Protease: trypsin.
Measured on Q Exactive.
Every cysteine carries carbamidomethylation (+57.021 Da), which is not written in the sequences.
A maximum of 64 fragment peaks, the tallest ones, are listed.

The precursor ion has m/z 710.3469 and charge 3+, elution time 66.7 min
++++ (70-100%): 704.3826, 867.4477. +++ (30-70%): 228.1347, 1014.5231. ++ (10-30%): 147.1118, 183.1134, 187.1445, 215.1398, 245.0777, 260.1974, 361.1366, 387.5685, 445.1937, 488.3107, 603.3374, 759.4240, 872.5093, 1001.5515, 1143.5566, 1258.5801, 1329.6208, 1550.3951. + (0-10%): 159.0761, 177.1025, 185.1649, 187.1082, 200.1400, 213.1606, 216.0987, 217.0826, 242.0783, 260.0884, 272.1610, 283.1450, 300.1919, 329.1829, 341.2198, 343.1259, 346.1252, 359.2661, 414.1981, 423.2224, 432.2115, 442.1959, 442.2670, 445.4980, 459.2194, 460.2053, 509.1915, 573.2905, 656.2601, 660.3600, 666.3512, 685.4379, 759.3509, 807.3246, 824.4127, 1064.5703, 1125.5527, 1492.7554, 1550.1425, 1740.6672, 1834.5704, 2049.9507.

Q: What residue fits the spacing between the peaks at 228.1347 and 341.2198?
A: The match is leucine or isoleucine (L/I): gap 113.0851, residue mass 113.0841.

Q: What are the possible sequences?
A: GAVITGSDVADEFYTDEVLK (confidence 99%)

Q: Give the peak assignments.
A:
m/z 147.1118: y1
m/z 260.1974: y2
m/z 359.2661: y3
m/z 488.3107: y4
m/z 603.3374: y5
m/z 704.3826: y6
m/z 867.4477: y7
m/z 1014.5231: y8
m/z 1143.5566: y9
m/z 1258.5801: y10
m/z 1329.6208: y11
m/z 228.1347: b3
m/z 341.2198: b4
m/z 442.2670: b5
m/z 1125.5527: y9-H2O
m/z 200.1400: a3
m/z 159.0761: int(TG)
m/z 185.1649: int(VI-CO)
m/z 187.1445: int(IT-CO)
m/z 213.1606: int(VI)
m/z 215.1398: int(IT)
m/z 217.0826: int(TD)
m/z 242.0783: int(GSD-H2O)
m/z 245.0777: int(DE)
m/z 260.0884: int(GSD)
m/z 272.1610: int(ITG)
m/z 346.1252: int(TDE)
m/z 361.1366: int(TGSD)
m/z 445.1937: int(TDEV)
m/z 509.1915: int(YTDE)

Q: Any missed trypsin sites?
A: It has none.

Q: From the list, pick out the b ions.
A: b3, b4 and b5.